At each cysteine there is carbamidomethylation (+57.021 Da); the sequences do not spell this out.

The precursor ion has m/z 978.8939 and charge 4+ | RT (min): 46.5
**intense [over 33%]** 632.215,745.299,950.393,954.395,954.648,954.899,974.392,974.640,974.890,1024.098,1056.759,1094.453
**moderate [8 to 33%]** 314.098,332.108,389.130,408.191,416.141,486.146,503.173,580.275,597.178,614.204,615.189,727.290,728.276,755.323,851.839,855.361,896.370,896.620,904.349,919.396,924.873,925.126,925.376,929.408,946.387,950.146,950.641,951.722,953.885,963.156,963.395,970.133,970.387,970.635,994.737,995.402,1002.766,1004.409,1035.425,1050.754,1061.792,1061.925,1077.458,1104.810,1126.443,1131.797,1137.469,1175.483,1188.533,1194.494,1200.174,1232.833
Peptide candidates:
1. DTDGNEIGEETKDEQEDTVAEHS[Phospho]DHEENVTAM[Oxidation]GGK (0.98)
Elemental formula: C151H235N44O74PS; Monoisotopic mass: 3911.5437 Da; Precursor mass error: +0.7 ppm; Matched intensity: 74%; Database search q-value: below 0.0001; Precursor neutral mass: 3911.546 Da
Ion assignments:
| m/z | ion |
|---|---|
| 314.098 | b3-H2O |
| 332.108 | b3 |
| 389.130 | b4 |
| 408.191 | y4 |
| 416.141 | internal-DGNE |
| 486.146 | b5-NH3 |
| 503.173 | b5 |
| 580.275 | y6 |
| 614.204 | b6-H2O |
| 615.189 | b6-NH3 |
| 632.215 | b6 |
| 727.290 | b7-H2O |
| 728.276 | b7-NH3 |
| 745.299 | b7 |
| 755.323 | y14-H3PO4++ |
| 855.361 | y16-H3PO4++ |
| 904.349 | y16++ |
| 924.873 | y33++++ |
| 925.126 | y33++++ 13C |
| 925.376 | y33++++ 13C2 |
| 951.722 | y25+++ |
| 953.885 | y17++ |
| 954.395 | prec-H3PO4++++ |
| 954.648 | prec-H3PO4++++ 13C |
| 954.899 | prec-H3PO4++++ 13C2 |
| 974.392 | prec-H2O++++ |
| 974.640 | prec-NH3++++ |
| 974.890 | prec-NH3++++ 13C |
| 994.737 | y26+++ |
| 1004.409 | y18++ |
| 1056.759 | y28+++ |
| 1061.925 | y19++ |
| 1077.458 | y20-H3PO4++ |
| 1094.453 | y29+++ |
| 1126.443 | y20++ |
| 1137.469 | y30+++ |
| 1175.483 | y31+++ |
| 1188.533 | y11 |
| 1194.494 | y32+++ |
| 1232.833 | y33+++ |

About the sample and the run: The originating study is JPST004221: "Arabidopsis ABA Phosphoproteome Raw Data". Derived from Arabidopsis thaliana. The study tracks how the Arabidopsis phosphoproteome responds to abscisic acid over time in shoots and roots. Two-week-old wild-type Col-0 seedlings were treated with 50 µM ABA for 0, 15, 30 and 90 min, with three independent biological replicates per condition. The sample: strain: Col-0; genotype: wild type; material: root; treatment: abscisic acid (ABA); dose: 50 µM; time: 0 min; extract: phosphopeptide enrichment (HAMMOC). Cleavage enzyme: trypsin. Instrument: Q Exactive; fragmentation: HCD.